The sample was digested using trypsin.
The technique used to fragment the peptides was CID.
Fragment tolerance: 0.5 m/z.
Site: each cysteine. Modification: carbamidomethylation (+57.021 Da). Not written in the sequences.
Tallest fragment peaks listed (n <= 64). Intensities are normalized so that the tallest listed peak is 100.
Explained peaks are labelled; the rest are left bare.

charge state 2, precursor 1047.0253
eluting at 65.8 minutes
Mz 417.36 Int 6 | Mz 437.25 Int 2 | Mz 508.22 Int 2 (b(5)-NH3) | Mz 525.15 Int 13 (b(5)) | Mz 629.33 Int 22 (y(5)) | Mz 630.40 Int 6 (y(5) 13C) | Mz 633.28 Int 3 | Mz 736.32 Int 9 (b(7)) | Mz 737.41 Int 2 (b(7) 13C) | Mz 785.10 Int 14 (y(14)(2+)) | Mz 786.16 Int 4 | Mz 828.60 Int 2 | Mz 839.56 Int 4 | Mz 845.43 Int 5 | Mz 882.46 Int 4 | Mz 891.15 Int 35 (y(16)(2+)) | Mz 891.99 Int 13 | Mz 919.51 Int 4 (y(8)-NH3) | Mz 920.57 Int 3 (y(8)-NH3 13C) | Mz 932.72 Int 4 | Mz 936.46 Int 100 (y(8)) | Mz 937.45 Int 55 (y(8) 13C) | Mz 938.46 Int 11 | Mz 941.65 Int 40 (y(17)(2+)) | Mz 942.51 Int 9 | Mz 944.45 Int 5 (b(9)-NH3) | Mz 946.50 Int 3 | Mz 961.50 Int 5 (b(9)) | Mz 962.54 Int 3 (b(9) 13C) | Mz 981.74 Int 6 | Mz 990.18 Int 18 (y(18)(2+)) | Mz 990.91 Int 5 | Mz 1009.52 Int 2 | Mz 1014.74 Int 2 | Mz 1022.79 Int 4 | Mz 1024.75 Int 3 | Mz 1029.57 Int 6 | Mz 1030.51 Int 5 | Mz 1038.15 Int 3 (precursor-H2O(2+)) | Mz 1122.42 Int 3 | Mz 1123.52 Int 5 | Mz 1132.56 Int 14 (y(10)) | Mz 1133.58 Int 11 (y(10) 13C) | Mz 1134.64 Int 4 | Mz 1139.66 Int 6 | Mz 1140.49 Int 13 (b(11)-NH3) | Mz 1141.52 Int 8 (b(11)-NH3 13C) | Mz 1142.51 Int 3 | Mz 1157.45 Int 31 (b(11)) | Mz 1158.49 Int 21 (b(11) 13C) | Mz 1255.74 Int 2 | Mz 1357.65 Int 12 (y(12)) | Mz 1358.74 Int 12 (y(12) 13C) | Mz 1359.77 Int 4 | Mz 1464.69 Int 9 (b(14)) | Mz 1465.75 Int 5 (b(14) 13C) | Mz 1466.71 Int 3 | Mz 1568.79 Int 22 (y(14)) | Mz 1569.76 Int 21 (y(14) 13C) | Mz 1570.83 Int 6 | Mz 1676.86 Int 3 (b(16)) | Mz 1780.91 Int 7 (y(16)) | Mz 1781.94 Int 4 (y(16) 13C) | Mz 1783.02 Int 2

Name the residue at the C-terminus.
That is arginine (R).

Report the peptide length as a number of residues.
Number of residues: 19.

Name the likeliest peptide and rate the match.
NPTPDPNPQPVPPLPDNQR - very high, 99%

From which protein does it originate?
Uncharacterized protein (A0A8W8J7T8), residues 346 to 364 (not unique: other genes encoding it, 3).

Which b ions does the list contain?
b5, b7, b9, b11, b14 and b16.